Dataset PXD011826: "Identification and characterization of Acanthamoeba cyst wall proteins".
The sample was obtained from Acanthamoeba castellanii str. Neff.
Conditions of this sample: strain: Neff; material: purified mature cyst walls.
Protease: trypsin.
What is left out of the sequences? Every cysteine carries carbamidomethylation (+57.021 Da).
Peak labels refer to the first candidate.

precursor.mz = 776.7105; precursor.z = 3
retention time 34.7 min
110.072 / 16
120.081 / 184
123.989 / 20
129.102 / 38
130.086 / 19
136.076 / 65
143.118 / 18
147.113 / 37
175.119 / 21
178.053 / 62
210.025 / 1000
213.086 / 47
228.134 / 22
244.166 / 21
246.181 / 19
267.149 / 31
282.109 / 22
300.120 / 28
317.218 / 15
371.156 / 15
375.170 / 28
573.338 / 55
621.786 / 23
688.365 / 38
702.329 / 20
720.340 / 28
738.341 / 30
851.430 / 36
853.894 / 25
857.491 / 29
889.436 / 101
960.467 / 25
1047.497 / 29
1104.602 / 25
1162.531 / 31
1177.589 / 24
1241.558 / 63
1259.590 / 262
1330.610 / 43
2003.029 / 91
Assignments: [(147.113, "y1 +K"), (246.181, "y2 +V"), (317.218, "y3 +A"), (573.338, "y6 +GQA"), (688.365, "y7 +N(deam)"), (889.436, "y9 +NS"), (960.467, "y10 +A"), (1047.497, "y11 +S"), (1162.531, "y12 +D"), (1259.590, "y13 +P"), (1330.610, "y14 +A"), (738.341, "b7"), (851.430, "b8 +I"), (129.102, "y1-H2O"), (130.086, "y1-NH3"), (1241.558, "y13-H2O"), (621.786, "y13-NH3^2"), (720.340, "b7-H2O"), (267.149, "a2"), (282.109, "internal PDS-H2O"), (300.120, "internal PDS"), (371.156, "internal APDS"), (120.081, "immonium F")]
Putative peptide: FFDGASLIFAPDSANSN(deam)GQAAVK
How sure: confident
Other possibilities: nothing close
Modified residues: deamidation on N17; Molecular formula: C104H154N26O35; Mass error: +1.1 ppm; Share of listed intensity explained: 43%; Taxon: Acanthamoeba castellanii; Neutral mass: 2327.110 Da; Order taken from the database: F1-L7, N15-S16, G18-A20